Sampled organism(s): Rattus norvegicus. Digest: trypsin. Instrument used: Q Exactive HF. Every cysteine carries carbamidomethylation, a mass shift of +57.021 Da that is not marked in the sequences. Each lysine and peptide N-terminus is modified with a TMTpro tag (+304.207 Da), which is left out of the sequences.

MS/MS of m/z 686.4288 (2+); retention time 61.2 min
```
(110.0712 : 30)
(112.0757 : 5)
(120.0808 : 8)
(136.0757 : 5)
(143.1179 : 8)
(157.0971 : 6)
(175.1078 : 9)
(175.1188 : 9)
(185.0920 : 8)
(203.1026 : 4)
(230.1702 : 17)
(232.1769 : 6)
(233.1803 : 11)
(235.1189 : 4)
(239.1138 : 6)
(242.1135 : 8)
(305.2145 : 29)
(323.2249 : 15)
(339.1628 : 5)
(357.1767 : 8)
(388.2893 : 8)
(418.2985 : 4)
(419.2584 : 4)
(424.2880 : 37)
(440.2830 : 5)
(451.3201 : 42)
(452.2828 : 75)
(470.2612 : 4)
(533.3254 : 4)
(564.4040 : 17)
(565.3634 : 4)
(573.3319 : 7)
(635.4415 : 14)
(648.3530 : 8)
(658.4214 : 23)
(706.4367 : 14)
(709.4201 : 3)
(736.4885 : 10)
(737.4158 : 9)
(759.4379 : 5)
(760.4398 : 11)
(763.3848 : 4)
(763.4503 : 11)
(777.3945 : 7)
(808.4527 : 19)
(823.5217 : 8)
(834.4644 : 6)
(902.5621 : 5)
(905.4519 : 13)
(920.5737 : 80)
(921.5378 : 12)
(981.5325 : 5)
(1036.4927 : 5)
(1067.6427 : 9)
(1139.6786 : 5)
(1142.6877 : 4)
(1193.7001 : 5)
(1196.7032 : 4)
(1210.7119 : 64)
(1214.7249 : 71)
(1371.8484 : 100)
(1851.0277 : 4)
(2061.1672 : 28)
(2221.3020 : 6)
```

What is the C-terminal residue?
Lysine (K)

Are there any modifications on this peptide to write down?
None.

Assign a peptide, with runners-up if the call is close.
1. FPSTAIK (confidence 0.99)

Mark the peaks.
Imm-F = 120.08, intact tag = 305.21, int. PSTA = 357.18, a1 = 424.29, y1 = 451.32, b1 = 452.28, int. PSTAI = 470.26, y2 = 564.40, y3 = 635.44, a4 = 709.42, y4 = 736.49, b4 = 737.42, b5 = 808.45, y5 = 823.52, y6-H2O = 902.56, y6 = 920.57, b6 = 921.54, precursor = 1371.85

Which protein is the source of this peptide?
Forkhead box protein K1 (Foxk1, D3ZU55), residues 178 to 184 (not unique: other genes encoding it, 1).

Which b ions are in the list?
b1, b4, b5 and b6.

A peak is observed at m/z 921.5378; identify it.
m/z 921.5378 is assigned as b6, that is, the first 6 residues (FPSTAI), charge 1+.